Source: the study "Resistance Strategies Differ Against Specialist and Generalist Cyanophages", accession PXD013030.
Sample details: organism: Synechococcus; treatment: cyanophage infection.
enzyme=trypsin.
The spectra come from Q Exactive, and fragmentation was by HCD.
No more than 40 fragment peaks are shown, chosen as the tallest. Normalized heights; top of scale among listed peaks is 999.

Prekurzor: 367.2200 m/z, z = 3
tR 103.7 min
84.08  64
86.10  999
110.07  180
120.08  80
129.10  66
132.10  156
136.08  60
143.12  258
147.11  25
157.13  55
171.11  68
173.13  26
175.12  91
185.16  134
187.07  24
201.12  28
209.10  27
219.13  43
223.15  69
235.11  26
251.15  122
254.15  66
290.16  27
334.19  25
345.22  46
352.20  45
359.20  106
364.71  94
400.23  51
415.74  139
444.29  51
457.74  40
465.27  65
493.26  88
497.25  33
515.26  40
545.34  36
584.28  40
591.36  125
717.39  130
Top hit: GLVIGDKLER (confidence 99%)
PTMs: none; Chemical formula: C48H86N14O15; Explained intensity: 51%; Bond coverage: 5 of 9; Order not shown by the fragments: G1-L2, G5-D6, K7-E9
Marked peaks:
mz,ion
84.08,Imm-K-NH3
86.10,Imm-L/I
143.12,a2
171.11,b2
175.12,y1
359.20,y6++
415.74,y7++
465.27,y8++
545.34,y4
717.39,y6